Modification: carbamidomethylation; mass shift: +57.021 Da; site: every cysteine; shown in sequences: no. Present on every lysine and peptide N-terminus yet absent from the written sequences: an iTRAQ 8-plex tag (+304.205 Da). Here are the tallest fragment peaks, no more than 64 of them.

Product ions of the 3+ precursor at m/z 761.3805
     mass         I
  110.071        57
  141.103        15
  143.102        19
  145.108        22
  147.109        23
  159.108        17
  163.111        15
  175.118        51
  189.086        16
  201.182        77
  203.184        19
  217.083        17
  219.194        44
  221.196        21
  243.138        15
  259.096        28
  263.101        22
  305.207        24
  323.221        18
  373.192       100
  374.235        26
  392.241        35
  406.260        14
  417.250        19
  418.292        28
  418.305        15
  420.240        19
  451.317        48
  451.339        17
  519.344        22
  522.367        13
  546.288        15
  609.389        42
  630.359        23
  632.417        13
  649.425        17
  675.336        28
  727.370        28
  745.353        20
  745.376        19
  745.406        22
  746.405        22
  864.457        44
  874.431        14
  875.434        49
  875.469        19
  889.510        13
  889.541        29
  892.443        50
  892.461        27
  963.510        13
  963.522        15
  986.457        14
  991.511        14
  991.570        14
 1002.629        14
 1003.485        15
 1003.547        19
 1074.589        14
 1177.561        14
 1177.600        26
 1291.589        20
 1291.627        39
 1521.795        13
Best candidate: SHTDFVNSSQLSEELER
Probability: 0.99
Formula: C89[13C]7H152N27[15N]O36
Monoisotopic mass: 2281.1129 Da
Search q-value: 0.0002
Order not shown by the fragments: H2-T3, S8-Q10, L11-S12, L15-E16
Labelled peaks: 175.118 -> y1 +R | 417.250 -> y3 +LE | 546.288 -> y4 +E | 675.336 -> y5 +E | 875.434 -> y7 +LS | 1177.561 -> y10 +SSQ | 1291.627 -> y11 +N | 392.241 -> b1 +S | 630.359 -> b3 +HT | 745.376 -> b4 +D | 373.192 -> b4^2 | 892.443 -> b5 +F | 991.511 -> b6 +V | 727.370 -> b4-H2O | 874.431 -> b5-H2O | 963.522 -> a6 | 110.071 -> immonium H

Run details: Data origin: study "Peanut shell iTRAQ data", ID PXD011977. Organism(s): Arachis hypogaea. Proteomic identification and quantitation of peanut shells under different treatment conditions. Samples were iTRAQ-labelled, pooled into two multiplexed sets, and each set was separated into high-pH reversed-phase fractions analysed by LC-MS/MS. Experimental condition: run type: fraction series; material: shell; extract: high-pH reversed-phase peptide fraction; itraq channels: mixed treatment conditions. The peptides result from digestion with trypsin. The instrument in this experiment was TripleTOF 5600.